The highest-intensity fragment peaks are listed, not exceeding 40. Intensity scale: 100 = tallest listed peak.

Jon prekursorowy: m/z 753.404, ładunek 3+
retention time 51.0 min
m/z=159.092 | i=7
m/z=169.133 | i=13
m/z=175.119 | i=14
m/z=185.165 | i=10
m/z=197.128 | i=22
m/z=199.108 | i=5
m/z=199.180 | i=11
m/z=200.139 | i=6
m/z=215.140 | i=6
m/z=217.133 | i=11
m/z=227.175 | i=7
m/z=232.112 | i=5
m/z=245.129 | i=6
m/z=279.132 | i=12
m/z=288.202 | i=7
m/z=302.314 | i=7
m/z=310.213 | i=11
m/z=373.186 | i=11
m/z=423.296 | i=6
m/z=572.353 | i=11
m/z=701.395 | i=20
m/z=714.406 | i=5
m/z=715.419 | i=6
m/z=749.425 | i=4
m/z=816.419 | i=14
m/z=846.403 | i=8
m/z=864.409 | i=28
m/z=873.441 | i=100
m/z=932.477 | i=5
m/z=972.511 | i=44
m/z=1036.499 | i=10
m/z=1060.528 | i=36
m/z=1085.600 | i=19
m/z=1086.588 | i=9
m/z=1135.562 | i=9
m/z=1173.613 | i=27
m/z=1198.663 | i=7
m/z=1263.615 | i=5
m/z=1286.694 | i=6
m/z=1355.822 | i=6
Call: AKGDDYTIPVILVGDENGILR (firm)
Modifications: none
Chemical formula: C100H164N26O33
Calculated mass: 2257.1954 Da
Backbone bonds with an ion: 11 of 20
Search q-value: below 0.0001
Neutral mass: 2257.190 Da
Order not fixed by the main ion series: A1-K2, G3-I8, P9-V10, N17-I19
Assigned peaks:
169.133: internal PV-CO
175.119: y1
197.128: internal PV
199.180: internal IL-CO
200.139: b2
215.140: internal TI
227.175: internal IL
288.202: y2
310.213: internal IPV
423.296: internal IPVI
572.353: y5
701.395: y6
816.419: y7
846.403: b8-H2O
864.409: b8
873.441: y8
972.511: y9
1060.528: b10
1085.600: y10
1173.613: b11
1286.694: b12

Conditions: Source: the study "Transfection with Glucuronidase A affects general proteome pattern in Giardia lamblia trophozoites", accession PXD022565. Origin (species): Giardia duodenalis assemblage B. Proteins were digested with trypsin. Spectra were recorded on Q Exactive HF using HCD fragmentation.